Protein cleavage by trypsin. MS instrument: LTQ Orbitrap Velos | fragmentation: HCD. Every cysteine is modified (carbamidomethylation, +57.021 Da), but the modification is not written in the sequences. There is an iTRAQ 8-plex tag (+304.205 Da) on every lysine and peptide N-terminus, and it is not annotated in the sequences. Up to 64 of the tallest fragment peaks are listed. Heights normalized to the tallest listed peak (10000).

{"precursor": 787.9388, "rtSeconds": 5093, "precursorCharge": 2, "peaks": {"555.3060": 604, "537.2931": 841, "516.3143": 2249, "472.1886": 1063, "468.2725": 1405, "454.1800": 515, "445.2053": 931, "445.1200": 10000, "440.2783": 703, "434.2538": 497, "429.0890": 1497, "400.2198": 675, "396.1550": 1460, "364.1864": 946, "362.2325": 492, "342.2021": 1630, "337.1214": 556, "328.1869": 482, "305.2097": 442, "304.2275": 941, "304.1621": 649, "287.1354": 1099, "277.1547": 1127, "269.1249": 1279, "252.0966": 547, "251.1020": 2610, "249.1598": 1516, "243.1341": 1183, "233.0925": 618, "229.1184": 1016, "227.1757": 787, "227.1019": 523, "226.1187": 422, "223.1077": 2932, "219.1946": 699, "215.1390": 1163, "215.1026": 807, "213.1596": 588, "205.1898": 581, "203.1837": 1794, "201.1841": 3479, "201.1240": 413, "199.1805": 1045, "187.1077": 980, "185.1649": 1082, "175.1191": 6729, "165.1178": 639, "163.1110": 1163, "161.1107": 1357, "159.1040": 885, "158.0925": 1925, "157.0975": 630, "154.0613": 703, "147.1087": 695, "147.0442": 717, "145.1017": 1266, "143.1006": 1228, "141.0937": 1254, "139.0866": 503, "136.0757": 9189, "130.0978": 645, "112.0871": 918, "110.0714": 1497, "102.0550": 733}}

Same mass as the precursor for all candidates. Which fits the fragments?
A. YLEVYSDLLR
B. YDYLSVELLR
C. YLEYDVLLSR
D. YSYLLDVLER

Answer D: YSYLLDVLER. b and y ions matched to peaks: 3 for A, 2 for B, 2 for C and 5 for D.

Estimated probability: 99%
Peaks accounted for: imm(E) at 102.0550; imm(R-NH3) at 112.0871; imm(Y) at 136.0757; y1-NH3 at 158.0925; y1 at 175.1191; y2-NH3 at 287.1354; y2 at 304.1621; whole tag at 305.2097; int(LDV) at 328.1869; int(LLD) at 342.2021; int(SYL) at 364.1864; y3-NH3 at 400.2198; a1 at 440.2783; b1 at 468.2725; y4 at 516.3143; b2-H2O at 537.2931; b2 at 555.3060